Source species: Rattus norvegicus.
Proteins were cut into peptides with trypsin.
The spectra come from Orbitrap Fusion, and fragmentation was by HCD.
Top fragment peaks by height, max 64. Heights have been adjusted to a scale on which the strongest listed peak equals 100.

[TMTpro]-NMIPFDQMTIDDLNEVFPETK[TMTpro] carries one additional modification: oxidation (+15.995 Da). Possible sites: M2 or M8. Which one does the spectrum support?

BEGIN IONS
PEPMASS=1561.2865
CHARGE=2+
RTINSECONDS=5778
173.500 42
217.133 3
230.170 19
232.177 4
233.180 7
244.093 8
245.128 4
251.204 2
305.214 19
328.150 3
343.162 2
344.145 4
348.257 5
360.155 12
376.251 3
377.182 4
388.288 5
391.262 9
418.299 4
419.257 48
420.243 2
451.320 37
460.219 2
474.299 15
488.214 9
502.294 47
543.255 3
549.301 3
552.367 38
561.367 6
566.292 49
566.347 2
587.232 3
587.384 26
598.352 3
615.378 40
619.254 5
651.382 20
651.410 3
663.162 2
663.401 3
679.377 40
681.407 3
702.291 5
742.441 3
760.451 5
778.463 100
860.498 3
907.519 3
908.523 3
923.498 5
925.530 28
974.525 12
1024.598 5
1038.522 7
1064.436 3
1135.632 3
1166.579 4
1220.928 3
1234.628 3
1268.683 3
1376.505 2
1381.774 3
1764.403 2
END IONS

Checked against b2+ at 566.292, b3+ at 679.377 and b6+ at 1038.522: M2 fits, no fit for M8. The modification sits at M2, so the peptide is [TMTpro]-NM[Oxidation]IPFDQMTIDDLNEVFPETK[TMTpro].

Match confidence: firm, 99%
What each peak is: y1+ (451.320), y2+ (552.367), y3+ (681.407), y4+ (778.463), y5+ (925.530), y6+ (1024.598), b1+ (419.257), b2+ (566.292), b3+ (679.377), b5+ (923.498), b6+ (1038.522), b7+ (1166.579), y3-H2O+ (663.401), y4-H2O+ (760.451), y5-H2O+ (907.519), y7-H2O+ (1135.632), b2-CH4SO+ (502.294), b3-CH4SO+ (615.378), b6-CH4SO+ (974.525), a1+ (391.262), a3+ (651.382), internal-PF-CO (217.133), internal-DQ (244.093), internal-PF (245.128), internal-PET (328.150), internal-DLN (343.162), internal-IDD (344.145), internal-PFD (360.155), internal-PFDQ (488.214), internal-PFDQM (619.254), whole tag (305.214)